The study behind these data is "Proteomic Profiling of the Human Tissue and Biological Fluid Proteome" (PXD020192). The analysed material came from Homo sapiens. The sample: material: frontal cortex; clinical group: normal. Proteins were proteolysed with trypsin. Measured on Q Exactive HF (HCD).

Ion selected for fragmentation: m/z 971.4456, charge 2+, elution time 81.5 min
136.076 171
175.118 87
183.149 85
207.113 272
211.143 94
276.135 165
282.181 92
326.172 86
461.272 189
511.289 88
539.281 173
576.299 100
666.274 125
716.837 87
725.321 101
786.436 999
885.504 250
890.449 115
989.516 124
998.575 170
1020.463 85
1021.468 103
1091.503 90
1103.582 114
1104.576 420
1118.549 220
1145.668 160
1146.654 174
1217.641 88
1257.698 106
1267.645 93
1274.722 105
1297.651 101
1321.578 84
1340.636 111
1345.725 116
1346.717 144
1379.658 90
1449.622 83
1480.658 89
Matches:
1. FQWTDNTGLQFENWR (low)
Assignments:
m/z 175.118: y1
m/z 1379.658: y11
m/z 1480.658: y12
m/z 276.135: b2
m/z 1321.578: b11-17
m/z 1449.622: b12-18